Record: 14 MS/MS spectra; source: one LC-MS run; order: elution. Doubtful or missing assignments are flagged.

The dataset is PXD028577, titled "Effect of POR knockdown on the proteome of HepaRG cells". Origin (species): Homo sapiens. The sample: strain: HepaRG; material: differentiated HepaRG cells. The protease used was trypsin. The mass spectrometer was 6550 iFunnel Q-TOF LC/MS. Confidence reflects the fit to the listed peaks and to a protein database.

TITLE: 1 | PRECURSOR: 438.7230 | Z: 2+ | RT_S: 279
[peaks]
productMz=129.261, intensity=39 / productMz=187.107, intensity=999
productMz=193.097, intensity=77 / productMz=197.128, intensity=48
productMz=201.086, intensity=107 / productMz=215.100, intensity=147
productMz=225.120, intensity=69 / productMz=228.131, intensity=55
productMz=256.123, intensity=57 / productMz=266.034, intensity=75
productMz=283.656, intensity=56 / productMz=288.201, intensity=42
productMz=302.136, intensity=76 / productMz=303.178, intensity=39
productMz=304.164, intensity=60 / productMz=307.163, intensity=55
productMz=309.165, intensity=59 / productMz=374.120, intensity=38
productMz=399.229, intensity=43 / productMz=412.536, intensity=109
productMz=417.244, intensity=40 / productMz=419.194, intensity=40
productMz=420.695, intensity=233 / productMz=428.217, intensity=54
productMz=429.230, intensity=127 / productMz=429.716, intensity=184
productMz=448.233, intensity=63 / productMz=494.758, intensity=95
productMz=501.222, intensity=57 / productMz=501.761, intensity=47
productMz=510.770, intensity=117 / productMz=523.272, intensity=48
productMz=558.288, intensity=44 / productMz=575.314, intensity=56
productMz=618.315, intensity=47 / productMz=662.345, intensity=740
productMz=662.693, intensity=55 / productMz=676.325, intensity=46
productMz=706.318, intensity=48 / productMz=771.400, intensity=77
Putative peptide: DVSAQATGK (prob. 90%)
Intensity explained: 52% | Observed mass: 875.431 Da
Fragment annotation:
ion	m/z
a2	187.107
b2	215.100
b3	302.136
p-H2O++	429.716
b5	501.222
y6-NH3	558.288
y6	575.314
y7	662.345

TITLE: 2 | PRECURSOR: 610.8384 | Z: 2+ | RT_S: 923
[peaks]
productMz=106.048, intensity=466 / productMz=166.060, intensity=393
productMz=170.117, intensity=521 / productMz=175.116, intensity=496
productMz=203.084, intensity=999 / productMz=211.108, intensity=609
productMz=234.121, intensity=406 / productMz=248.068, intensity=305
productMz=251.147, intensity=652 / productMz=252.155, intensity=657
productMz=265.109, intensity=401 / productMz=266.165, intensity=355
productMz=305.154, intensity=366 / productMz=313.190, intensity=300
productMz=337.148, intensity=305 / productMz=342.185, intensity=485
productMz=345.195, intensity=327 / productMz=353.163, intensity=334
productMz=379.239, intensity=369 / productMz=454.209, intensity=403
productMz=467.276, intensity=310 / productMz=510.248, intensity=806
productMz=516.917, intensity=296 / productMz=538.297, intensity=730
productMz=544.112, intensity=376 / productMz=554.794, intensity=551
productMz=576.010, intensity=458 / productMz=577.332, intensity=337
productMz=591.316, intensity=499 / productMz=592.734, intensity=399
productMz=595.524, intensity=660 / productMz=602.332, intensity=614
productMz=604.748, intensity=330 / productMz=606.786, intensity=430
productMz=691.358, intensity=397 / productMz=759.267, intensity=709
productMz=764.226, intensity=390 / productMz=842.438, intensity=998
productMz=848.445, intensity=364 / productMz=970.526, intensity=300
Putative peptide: IHKPDPWLSK (prob. 90%)
Intensity explained: 18% | Observed mass: 1219.662 Da
Fragment annotation:
ion	m/z
b2	251.147
b3	379.239
b5	591.316
p-NH3++	602.332
y7	842.438
y8	970.526

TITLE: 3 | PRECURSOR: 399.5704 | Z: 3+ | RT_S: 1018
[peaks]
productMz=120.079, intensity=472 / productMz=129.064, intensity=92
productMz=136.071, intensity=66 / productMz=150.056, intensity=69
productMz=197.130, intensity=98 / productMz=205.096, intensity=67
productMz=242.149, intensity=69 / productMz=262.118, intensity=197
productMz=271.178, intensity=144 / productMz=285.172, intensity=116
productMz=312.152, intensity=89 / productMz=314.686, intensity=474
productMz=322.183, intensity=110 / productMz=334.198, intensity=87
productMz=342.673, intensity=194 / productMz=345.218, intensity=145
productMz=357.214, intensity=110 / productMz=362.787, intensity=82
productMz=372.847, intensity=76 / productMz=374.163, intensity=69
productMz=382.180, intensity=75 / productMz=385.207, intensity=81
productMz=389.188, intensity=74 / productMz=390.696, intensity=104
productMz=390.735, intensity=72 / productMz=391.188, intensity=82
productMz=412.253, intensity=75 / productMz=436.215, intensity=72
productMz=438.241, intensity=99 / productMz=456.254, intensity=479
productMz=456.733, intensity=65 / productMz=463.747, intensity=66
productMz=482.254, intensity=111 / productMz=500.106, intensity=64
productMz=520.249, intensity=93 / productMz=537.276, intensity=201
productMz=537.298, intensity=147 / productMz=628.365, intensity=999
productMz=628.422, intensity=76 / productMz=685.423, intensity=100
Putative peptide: AKGQALPDVVAK (prob. 60%)
Observed mass: 1195.689 Da
Fragment annotation:
ion	m/z
b3-H2O++	120.079
b6++	285.172
y6++	314.686
int DVVA	385.207
b5-H2O	438.241
b5	456.254
y6	628.365

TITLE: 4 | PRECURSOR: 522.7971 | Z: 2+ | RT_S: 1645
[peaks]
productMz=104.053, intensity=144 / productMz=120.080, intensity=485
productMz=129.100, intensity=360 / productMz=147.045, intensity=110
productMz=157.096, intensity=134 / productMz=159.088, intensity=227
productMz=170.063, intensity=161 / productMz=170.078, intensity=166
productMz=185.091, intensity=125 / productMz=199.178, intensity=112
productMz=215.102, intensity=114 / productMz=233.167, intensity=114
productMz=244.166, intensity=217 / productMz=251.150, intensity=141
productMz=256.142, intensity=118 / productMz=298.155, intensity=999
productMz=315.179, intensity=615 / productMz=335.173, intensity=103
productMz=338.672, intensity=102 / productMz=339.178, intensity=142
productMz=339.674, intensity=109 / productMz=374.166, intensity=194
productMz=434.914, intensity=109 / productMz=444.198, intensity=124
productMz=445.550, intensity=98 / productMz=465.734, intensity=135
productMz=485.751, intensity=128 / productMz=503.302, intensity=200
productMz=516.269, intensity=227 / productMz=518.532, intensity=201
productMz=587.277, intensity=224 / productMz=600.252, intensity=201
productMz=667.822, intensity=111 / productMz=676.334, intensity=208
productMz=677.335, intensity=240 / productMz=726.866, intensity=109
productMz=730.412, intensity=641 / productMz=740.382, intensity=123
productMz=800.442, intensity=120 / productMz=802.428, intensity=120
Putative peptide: WKPFEIPK (prob. 75%)
Observed mass: 1043.580 Da
Fragment annotation:
ion	m/z
imm F	120.080
y1-H2O	129.100
y2	244.166
b2-NH3	298.155
b2	315.179
y6	730.412

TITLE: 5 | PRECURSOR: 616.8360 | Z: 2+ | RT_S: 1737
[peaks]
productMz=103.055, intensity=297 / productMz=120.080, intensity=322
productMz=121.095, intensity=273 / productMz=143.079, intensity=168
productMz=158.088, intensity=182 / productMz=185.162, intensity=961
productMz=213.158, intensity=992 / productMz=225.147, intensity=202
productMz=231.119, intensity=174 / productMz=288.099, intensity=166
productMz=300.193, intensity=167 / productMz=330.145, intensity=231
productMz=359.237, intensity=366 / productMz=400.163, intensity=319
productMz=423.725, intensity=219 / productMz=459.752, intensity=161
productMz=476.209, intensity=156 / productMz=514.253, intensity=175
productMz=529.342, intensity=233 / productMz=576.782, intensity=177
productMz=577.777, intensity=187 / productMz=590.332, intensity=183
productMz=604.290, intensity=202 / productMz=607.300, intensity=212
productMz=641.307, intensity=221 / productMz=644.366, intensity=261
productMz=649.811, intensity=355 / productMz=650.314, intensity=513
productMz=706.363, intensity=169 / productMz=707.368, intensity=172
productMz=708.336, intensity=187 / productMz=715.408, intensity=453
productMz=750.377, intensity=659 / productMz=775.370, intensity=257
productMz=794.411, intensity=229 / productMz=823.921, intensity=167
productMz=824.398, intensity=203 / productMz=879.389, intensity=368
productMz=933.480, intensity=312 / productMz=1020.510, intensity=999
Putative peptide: VLSSMADAVLAR (prob. 99%)
Intensity explained: 44% | Observed mass: 1231.657 Da
Fragment annotation:
ion	m/z
y1-NH3	158.088
a2	185.162
b2	213.158
b3	300.193
y3	359.237
y8++	423.725
y5	529.342
y6	644.366
y7	715.408
b8	775.370
y9	933.480
y10	1020.510

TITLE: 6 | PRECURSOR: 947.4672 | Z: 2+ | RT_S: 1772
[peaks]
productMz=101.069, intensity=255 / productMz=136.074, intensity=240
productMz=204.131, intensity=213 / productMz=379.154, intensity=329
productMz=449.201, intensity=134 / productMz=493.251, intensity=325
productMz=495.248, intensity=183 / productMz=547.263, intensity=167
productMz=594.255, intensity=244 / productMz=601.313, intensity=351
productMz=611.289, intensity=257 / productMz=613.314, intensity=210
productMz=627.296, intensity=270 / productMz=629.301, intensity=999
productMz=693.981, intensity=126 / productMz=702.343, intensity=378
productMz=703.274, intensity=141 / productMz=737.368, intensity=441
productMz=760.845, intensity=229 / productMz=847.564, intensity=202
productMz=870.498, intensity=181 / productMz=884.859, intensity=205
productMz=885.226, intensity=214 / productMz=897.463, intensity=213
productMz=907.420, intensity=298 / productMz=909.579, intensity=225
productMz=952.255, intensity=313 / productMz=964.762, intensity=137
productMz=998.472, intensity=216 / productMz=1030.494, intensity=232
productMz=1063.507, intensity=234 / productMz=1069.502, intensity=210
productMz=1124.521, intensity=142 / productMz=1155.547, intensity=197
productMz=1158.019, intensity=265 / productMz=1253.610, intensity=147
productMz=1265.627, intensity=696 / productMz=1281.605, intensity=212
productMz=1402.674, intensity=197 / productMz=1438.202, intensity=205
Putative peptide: YGLSAHPVAPQMFGYAGK (prob. 90%)
Intensity explained: 37% | Observed mass: 1892.920 Da
Fragment annotation:
ion	m/z
imm Q	101.069
imm Y	136.074
y2	204.131
y5	495.248
b6-H2O	611.289
b6	629.301
y14++	737.368
y9	998.472
y10	1069.502
y12	1265.627
y13	1402.674

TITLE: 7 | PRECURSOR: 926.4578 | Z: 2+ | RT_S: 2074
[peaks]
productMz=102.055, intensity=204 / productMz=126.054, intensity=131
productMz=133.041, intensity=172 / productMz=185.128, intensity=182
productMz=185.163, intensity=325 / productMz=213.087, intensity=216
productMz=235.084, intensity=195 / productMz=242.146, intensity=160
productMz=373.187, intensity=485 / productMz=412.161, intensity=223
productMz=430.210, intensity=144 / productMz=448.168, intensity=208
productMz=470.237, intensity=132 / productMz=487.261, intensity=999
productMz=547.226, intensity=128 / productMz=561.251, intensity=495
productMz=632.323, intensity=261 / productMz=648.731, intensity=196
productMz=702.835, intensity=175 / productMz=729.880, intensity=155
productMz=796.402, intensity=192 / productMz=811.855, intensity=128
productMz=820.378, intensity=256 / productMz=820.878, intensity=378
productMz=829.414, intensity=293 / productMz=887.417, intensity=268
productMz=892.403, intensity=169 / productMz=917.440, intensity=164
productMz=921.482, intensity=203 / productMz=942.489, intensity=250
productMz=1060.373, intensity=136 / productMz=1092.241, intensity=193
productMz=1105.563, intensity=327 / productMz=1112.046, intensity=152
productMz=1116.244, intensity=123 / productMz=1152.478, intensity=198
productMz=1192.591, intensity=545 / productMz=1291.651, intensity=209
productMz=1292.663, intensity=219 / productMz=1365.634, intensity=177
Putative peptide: LVC(cam)GMVSYLNDLPSQR (prob. 99%)
Intensity explained: 57% | Observed mass: 1850.901 Da
Fragment annotation:
ion	m/z
imm C(cam)	133.041
a2	185.163
b3	373.187
b4	430.210
int VC(cam)GM	448.168
y4-NH3	470.237
y4	487.261
b5	561.251
y14++	820.378
y14++ M+1	820.878
y7	829.414
b8-H2O	892.403
y8	942.489
y9	1105.563
y10	1192.591
y11	1291.651
y11 M+1	1292.663

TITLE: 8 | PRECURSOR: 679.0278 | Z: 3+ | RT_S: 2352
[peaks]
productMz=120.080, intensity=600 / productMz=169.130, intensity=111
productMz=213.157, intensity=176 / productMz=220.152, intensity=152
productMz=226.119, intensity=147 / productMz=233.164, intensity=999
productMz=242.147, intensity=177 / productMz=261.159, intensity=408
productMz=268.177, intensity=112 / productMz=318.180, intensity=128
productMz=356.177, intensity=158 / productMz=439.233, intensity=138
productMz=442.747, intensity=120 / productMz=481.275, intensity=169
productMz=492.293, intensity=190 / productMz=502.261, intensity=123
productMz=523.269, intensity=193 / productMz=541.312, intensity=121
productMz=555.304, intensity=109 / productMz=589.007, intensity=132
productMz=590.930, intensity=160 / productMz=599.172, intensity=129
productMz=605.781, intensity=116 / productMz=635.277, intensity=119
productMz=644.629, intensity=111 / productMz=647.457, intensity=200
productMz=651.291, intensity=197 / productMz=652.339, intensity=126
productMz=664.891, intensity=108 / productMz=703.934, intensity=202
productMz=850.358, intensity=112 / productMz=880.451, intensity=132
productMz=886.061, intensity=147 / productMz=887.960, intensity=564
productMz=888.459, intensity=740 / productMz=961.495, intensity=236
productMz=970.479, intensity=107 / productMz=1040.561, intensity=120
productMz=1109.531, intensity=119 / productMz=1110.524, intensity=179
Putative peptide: LFGAVEHLQLANSYGLFR (prob. 90%)
Intensity explained: 46% | Observed mass: 2034.062 Da
Fragment annotation:
ion	m/z
imm F	120.080
a2	233.164
b2	261.159
b3	318.180
y4	492.293
y16++	887.960
y16++ M+1	888.459
y17++	961.495

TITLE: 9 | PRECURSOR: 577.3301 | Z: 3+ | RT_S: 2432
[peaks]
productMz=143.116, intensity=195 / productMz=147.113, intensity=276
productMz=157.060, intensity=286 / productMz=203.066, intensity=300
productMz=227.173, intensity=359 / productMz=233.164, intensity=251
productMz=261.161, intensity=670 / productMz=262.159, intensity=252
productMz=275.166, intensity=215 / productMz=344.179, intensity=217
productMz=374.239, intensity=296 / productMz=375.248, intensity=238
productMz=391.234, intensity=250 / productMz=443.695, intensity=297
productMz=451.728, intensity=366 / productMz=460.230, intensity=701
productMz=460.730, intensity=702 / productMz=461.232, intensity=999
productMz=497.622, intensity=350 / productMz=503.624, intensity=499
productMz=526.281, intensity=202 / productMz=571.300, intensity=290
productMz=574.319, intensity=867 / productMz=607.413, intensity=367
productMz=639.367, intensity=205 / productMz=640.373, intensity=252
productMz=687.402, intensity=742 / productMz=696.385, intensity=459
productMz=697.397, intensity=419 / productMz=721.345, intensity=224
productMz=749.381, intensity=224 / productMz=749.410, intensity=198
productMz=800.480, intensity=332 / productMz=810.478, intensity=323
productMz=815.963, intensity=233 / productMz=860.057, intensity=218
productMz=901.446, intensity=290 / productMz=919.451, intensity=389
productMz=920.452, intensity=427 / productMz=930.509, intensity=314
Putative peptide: IFLLTNNNLLLADQK (prob. 99%)
Intensity explained: 34% | Observed mass: 1728.968 Da
Fragment annotation:
ion	m/z
y1	147.113
a2	233.164
b2	261.161
y2	275.166
b3	374.239
y4	461.232
y5	574.319
y6	687.402
y7	800.480
b8	930.509

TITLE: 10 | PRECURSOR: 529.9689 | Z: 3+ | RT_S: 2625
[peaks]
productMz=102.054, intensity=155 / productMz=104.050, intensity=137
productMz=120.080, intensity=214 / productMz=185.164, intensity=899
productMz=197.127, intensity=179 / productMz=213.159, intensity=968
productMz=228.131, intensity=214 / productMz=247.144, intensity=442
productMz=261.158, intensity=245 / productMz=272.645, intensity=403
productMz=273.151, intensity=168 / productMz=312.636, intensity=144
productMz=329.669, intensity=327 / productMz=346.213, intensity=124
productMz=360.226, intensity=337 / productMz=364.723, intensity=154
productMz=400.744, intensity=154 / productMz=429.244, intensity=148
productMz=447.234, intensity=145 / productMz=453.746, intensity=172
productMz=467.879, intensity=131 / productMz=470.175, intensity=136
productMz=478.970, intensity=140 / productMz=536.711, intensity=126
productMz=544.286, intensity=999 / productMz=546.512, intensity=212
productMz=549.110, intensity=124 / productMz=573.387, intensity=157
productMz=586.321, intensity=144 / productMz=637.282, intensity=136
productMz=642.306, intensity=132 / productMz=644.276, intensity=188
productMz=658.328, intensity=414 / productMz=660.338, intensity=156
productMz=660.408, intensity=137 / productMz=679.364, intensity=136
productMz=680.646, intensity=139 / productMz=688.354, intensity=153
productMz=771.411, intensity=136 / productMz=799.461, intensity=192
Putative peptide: IVFVLSSALNPWNK (prob. 99%)
Intensity explained: 63% | Observed mass: 1586.885 Da
Fragment annotation:
ion	m/z
imm F	120.080
a2	185.164
b2	213.159
int LN	228.131
int VF	247.144
y2	261.158
y4++	272.645
y5++	329.669
int VFV	346.213
b3	360.226
y3	447.234
y4	544.286
y5	658.328
y12-H2O++	679.364
y6	771.411
b8-H2O	799.461

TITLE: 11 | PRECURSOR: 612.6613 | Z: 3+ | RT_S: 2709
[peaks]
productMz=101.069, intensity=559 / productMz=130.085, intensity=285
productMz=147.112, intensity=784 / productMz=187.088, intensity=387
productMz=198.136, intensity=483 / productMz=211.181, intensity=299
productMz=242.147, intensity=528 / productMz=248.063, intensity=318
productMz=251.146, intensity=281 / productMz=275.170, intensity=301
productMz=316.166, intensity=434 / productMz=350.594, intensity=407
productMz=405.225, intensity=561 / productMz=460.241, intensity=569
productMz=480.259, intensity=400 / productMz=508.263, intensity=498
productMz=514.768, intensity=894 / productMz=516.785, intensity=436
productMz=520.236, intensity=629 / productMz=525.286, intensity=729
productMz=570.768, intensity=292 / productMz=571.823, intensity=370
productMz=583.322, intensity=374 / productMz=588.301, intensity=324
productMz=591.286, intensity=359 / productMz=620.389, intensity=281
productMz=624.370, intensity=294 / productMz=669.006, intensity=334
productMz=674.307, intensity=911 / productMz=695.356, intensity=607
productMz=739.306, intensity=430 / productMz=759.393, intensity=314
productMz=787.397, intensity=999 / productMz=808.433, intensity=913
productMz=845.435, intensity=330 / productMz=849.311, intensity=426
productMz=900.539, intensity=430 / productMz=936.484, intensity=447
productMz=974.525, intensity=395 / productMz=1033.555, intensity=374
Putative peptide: DKFEPGILQLSQWFK (prob. 99%)
Intensity explained: 56% | Observed mass: 1834.962 Da
Fragment annotation:
ion	m/z
imm Q	101.069
y1-NH3	130.085
y1	147.112
int LQ	242.147
y7-NH3++	460.241
y3	480.259
b9++	514.768
y8-NH3++	516.785
b4	520.236
y8++	525.286
y4-NH3	591.286
b6	674.307
y5	695.356
a7	759.393
b7	787.397
y6	808.433
b14++	845.435
y7	936.484

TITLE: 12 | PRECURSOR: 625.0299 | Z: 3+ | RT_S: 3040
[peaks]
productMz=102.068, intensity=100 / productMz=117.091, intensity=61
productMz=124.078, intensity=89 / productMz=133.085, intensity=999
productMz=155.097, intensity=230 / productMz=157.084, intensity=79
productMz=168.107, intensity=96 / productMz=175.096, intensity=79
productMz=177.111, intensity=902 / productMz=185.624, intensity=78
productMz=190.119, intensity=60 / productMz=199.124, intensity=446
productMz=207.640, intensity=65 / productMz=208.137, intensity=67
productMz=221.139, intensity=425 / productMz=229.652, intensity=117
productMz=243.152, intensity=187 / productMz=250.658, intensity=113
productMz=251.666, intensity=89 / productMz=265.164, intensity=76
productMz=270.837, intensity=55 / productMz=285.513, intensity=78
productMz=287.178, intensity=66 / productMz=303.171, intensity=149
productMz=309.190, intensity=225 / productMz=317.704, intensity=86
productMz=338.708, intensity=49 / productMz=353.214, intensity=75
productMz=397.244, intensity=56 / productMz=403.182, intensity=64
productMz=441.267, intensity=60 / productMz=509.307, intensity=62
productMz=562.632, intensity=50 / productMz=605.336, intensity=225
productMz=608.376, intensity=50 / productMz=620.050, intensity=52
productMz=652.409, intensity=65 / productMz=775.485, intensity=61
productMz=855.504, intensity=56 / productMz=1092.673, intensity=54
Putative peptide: VLNSIISSLDLLPYGLR (prob. 60%)
Observed mass: 1872.068 Da
Fragment annotation:
ion	m/z
y5++	303.171
b3-H2O	309.190
b5-H2O	509.307
y5	605.336

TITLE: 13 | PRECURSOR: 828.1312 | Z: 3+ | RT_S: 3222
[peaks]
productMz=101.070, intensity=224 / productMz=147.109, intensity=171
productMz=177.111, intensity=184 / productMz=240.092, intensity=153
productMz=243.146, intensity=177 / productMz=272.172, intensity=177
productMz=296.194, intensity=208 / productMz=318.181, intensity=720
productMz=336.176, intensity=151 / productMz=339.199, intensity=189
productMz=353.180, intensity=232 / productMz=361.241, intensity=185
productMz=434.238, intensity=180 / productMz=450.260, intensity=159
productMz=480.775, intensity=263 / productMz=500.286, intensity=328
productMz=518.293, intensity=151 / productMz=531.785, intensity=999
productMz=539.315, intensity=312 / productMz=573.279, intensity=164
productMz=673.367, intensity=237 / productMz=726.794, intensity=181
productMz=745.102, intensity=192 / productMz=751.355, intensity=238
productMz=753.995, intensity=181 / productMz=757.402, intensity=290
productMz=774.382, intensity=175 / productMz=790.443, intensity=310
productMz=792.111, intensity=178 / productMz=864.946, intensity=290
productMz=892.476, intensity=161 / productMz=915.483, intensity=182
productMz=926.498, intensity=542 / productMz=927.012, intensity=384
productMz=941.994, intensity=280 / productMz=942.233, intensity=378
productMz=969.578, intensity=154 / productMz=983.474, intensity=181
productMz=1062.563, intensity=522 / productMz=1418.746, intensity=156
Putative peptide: GLFISLPQLPPSAVPAEFAWTIK (prob. 90%)
Intensity explained: 41% | Observed mass: 2481.372 Da
Fragment annotation:
ion	m/z
imm Q	101.070
b3	318.181
int PPSA	353.180
y3	361.241
b5-H2O	500.286
b5	518.293
y9++	531.785
y14++	757.402
y17++	926.498
b9	969.578
y9	1062.563

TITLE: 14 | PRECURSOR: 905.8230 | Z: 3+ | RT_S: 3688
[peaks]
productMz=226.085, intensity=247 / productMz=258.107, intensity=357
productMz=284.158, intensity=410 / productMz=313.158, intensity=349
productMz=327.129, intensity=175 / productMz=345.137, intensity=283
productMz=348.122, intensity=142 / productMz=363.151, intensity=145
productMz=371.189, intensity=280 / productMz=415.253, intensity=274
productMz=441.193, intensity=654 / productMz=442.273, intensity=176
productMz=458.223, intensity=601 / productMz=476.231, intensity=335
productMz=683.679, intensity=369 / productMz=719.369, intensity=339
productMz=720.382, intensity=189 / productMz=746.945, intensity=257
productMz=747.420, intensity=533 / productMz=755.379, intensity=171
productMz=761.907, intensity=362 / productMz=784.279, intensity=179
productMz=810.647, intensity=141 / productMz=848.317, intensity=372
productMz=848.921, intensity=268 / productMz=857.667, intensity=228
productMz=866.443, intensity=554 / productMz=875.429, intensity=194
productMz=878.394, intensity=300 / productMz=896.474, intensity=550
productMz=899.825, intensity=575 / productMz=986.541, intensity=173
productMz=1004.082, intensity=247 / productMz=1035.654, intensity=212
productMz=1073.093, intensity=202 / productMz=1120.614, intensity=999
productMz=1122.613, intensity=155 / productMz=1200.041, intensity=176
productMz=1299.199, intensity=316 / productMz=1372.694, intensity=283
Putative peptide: TSSSIPPIILLQFLHMAFPQFAEK (prob. 60%)
Observed mass: 2714.447 Da
Fragment annotation:
ion	m/z
b3-H2O	258.107
b4-H2O	345.137
b4	363.151
b5-H2O	458.223
b5	476.231
y6	719.369
y7	866.443
p-H2O+++	899.825
y19++	1120.614
y23-NH3++	1299.199